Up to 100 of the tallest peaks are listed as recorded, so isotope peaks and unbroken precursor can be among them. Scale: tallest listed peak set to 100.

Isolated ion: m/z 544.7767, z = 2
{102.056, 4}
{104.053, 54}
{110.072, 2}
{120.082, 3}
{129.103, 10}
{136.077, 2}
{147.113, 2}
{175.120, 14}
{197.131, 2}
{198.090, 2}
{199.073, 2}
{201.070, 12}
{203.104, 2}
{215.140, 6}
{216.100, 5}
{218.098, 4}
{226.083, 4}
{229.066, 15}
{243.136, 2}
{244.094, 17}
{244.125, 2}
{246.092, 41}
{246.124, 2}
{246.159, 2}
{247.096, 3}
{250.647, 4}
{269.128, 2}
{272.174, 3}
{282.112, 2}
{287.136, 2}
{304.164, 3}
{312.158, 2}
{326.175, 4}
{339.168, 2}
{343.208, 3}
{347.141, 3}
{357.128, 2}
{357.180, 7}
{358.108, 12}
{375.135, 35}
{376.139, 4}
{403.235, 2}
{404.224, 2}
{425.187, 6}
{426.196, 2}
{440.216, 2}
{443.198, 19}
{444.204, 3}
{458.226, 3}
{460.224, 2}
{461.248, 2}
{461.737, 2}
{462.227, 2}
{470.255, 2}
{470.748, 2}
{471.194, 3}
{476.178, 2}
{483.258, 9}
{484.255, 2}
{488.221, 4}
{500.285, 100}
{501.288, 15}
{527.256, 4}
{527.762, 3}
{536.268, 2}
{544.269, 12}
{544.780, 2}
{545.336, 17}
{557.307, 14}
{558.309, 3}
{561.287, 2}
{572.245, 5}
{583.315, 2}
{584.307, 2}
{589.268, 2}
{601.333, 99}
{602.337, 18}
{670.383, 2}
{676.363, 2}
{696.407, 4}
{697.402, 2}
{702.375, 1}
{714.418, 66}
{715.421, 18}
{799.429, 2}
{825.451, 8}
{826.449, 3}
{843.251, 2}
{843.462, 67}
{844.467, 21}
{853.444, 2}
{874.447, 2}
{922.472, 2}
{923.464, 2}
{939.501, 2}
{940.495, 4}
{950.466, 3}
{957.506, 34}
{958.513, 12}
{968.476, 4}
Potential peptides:
1) MNELTPVER [0.99]
Modifications: none | Elemental formula: C45H77N13O16S | Precursor mass error: +5.2 ppm | Backbone bonds with an ion: 8 of 8 | Source protein: Protein-arginine kinase (mcsB, A0A1M6JZ25) | Residues: 78-86 | Measured neutral mass: 1087.539 Da
Peaks accounted for: y1 (175.120) | y2 (304.164) | y3 (403.235) | y4 (500.285) | y4^2 (250.647) | y5 (601.333) | y6 (714.418) | y7 (843.462) | y8 (957.506) | b2 (246.092) | b3 (375.135) | b4 (488.221) | b5 (589.268) | y2-NH3 (287.136) | y4-NH3 (483.258) | y5-NH3 (584.307) | y6-H2O (696.407) | y7-H2O (825.451) | y8-H2O (939.501) | y8-H2O^2 (470.255) | y8-NH3^2 (470.748) | b2-NH3 (229.066) | b3-H2O (357.128) | b3-NH3 (358.108) | b4-NH3 (471.194) | b5-NH3 (572.245) | a2 (218.098) | a3 (347.141) | a4 (460.224) | precursor-NH3^2 (536.268) | precursor^2 (544.780) | int. PV (197.131) | int. LT (215.140) | int. NE-CO (216.100) | int. NE-H2O (226.083) | int. EL (243.136) | int. NE (244.094) | int. PVE (326.175) | int. NEL-H2O (339.168) | int. NEL (357.180) | int. NELT (458.226) | Imm-E (102.056) | Imm-M (104.053) | b2 iso1 (247.096) | b3 iso1 (376.139) | y4 iso1 (501.288) | y5 iso1 (602.337) | y6 iso1 (715.421) | y7-H2O iso1 (826.449) | y7 iso1 (844.467) | y8 iso1 (958.513)

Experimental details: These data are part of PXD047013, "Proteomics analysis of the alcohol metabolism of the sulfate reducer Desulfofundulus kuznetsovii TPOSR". The sample was obtained from Desulfofundulus sp. TPOSR. Experimental condition: strain: TPOSR (DSM 110707); genome: GCF_011393055.1; material: cells; treatment: methanol (20 mM) as electron donor; time: mid-exponential phase. The digest was prepared with trypsin. Instrument: Orbitrap Exploris 480; fragmentation: HCD.